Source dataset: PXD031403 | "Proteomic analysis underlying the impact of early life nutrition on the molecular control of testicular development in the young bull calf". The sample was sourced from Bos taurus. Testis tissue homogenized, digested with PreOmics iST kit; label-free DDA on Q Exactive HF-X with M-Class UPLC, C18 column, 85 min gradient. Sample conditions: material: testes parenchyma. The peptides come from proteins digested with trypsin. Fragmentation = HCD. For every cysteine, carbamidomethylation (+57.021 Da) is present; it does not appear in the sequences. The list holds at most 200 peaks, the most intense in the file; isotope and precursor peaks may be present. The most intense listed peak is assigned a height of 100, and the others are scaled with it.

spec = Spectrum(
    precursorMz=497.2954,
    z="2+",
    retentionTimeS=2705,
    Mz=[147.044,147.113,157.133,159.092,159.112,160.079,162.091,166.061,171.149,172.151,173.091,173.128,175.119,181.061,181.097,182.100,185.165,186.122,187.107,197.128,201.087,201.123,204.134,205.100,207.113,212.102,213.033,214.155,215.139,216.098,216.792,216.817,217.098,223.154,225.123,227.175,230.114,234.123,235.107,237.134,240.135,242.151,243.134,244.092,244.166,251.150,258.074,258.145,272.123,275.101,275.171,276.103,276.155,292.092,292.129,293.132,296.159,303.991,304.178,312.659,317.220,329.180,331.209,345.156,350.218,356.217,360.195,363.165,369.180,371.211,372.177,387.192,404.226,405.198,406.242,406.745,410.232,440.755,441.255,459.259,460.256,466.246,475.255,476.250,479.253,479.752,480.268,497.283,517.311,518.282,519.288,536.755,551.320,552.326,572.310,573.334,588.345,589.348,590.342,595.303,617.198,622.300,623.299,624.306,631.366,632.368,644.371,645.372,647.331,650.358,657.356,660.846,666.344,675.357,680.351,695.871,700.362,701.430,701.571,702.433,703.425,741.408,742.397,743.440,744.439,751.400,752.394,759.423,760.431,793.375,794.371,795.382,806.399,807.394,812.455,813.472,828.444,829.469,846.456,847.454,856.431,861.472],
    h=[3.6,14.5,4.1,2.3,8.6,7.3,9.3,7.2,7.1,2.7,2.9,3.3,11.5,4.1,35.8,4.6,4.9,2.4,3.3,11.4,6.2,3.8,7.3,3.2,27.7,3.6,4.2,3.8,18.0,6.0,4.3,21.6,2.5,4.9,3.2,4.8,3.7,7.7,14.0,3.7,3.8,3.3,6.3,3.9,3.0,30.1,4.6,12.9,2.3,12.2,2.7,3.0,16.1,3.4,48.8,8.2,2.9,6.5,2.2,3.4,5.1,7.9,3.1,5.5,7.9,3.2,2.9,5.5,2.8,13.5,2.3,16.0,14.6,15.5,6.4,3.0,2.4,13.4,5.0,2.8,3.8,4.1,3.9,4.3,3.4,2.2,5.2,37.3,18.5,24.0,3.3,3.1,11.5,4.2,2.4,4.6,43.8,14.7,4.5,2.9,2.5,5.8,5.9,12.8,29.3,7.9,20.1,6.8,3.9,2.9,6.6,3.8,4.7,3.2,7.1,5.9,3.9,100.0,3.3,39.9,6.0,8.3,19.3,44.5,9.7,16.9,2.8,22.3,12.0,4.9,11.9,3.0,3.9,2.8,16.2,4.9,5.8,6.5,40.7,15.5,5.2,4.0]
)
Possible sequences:
1. LHVALEGVR, 90%
Elemental formula: C44H76N14O12; Matched intensity: 12%; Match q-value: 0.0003; From protein: Gamma-glutamylaminecyclotransferase (GGACT, Q0VFX9); Observed mass: 992.576 Da; Stretches of unproven order: L5-E6, G7-V8
Peak assignments: y(1) at 175.119, y(3) at 331.209, y(5) at 573.334, y(6) at 644.371, y(7) at 743.440, y(8)(2+) at 440.755, b(2) at 251.150, b(3) at 350.218, a(2) at 223.154, y(8)(2+)+i at 441.255, y(6)+i at 645.372, y(7)+i at 744.439